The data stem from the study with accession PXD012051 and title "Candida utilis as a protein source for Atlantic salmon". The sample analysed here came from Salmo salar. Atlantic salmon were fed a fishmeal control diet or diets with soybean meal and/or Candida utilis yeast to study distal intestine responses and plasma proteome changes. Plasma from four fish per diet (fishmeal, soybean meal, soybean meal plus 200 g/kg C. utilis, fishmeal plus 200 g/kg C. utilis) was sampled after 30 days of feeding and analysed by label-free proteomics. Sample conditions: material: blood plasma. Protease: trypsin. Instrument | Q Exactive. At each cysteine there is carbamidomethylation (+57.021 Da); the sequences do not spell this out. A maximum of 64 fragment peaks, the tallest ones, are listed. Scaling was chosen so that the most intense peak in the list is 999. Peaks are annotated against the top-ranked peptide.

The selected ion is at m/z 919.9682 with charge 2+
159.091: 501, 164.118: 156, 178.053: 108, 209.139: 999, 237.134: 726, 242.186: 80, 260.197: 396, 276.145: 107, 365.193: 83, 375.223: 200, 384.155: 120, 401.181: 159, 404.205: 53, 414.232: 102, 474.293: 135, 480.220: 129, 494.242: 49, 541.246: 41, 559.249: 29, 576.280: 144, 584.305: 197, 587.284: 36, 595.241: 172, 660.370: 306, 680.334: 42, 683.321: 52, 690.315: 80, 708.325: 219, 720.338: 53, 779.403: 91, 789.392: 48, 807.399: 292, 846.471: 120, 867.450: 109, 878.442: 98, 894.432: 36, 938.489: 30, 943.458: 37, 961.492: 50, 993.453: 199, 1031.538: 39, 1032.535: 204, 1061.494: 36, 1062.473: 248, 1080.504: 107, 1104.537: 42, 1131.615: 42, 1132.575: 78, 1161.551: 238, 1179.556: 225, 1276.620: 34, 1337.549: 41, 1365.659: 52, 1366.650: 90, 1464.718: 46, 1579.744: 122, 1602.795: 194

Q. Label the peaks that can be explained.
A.
ion	m/z
y2	260.197
y3	375.223
y4	474.293
y5	660.370
y7	846.471
y8	961.492
y9	1032.535
y10	1131.615
y15	1602.795
b2	237.134
b4	365.193
b5	480.220
b6	595.241
b7	708.325
b8	807.399
b8²⁺	404.205
b9	878.442
b10	993.453
b11	1080.504
b12	1179.556
b13	1365.659
b13²⁺	683.321
b14	1464.718
b15	1579.744
y2-H2O	242.186
b3-H2O	276.145
b7-H2O	690.315
b8-H2O	789.392
b11-H2O	1062.473
b12-H2O	1161.551
a2	209.139
a7	680.334
a8	779.403
internal WVD	401.181
immonium W	159.091

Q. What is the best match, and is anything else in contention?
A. HVGADDLVADSVWVDIK - almost certain

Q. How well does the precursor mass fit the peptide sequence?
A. The error is +0.4 ppm relative to the theoretical m/z of 919.9678.